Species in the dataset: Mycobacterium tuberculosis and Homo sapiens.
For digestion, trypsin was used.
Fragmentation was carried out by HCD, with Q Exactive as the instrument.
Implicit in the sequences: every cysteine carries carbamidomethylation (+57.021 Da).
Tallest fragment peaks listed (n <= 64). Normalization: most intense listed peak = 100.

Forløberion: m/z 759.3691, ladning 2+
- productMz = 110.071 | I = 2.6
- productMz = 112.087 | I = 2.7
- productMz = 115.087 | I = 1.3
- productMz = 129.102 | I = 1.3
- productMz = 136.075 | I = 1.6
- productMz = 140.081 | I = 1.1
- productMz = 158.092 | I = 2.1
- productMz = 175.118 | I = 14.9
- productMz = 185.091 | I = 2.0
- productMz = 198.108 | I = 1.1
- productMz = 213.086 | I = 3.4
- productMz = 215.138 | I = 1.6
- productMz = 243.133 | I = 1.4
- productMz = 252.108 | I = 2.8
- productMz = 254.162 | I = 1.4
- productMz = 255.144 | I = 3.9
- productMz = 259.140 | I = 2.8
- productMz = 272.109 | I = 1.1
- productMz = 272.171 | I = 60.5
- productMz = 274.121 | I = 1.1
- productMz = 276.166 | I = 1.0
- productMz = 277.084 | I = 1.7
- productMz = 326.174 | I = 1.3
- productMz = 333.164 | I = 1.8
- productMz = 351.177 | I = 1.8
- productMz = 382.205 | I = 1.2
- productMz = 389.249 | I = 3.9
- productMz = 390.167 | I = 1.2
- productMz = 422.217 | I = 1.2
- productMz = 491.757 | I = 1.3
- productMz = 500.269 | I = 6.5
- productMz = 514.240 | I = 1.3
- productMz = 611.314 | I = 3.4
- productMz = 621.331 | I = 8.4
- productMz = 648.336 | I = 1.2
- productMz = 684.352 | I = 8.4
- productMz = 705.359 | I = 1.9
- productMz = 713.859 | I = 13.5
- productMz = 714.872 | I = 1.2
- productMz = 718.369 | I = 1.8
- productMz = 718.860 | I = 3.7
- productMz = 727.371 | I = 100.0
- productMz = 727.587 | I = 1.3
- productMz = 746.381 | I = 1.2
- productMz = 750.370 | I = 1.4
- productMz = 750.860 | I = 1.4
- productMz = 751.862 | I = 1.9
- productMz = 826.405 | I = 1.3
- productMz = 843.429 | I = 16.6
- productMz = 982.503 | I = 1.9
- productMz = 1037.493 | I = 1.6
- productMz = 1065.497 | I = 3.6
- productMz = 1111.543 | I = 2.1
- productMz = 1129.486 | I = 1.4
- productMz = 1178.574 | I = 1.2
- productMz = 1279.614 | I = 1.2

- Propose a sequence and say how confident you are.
  1. M[Oxidation]ELERPGGNEITR, probability 99%

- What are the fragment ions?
  112.087  imm(R-NH3)
158.092  y1-NH3
175.118  y1
213.086  b2-CH4SO
259.140  y2-NH3
276.166  y2
277.084  b2
389.249  y3
390.167  b3
422.217  y8²⁺
491.757  y9-NH3²⁺
500.269  y9²⁺
611.314  b5-CH4SO
621.331  y11²⁺
727.371  precursor-CH4SO²⁺
746.381  y7
750.370  precursor-H2O²⁺
750.860  precursor-NH3²⁺
826.405  y8-NH3
843.429  y8
982.503  y9-NH3
1065.497  b10-CH4SO
1111.543  y10-NH3
1129.486  b10
1178.574  b11-CH4SO
1279.614  b12-CH4SO

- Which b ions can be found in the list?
  b2, b3 and b10.